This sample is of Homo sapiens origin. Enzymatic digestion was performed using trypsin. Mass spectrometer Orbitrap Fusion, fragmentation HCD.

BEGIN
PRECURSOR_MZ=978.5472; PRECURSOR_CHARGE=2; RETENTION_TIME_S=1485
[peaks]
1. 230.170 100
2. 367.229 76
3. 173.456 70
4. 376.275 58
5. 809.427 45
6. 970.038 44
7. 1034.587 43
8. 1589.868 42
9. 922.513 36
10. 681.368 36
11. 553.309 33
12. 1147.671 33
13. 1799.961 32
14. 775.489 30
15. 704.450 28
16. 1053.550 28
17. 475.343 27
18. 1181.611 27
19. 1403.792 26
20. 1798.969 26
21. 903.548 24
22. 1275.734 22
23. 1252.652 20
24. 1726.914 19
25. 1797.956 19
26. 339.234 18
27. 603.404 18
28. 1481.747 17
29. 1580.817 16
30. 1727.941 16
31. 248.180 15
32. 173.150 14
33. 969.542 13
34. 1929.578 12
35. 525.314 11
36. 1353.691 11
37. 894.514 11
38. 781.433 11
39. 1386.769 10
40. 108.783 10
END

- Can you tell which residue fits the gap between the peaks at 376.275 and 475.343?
  Here the gap is 99.068, a match for valine (V) with its residue mass of 99.068.

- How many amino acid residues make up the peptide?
  12 residues.

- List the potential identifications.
  [+229.1629]-HWQQLMQATQVK[+229.1629]
Confidence: confident, 99%

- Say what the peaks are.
  y1 = 376.275, y2 = 475.343, y3 = 603.404, y4 = 704.450, y5 = 775.489, y6 = 903.548, y7 = 1034.587, y8 = 1147.671, y9 = 1275.734, y10 = 1403.792, y11 = 1589.868, b1 = 367.229, b2 = 553.309, b3 = 681.368, b4 = 809.427, b5 = 922.513, b6 = 1053.550, b7 = 1181.611, b8 = 1252.652, b9 = 1353.691, b10 = 1481.747, b11 = 1580.817, y10-NH3 = 1386.769, a1 = 339.234, a2 = 525.314, a4 = 781.433, a5 = 894.514, prec-H2O 2+ = 969.542, prec-NH3 2+ = 970.038, tag ion = 230.170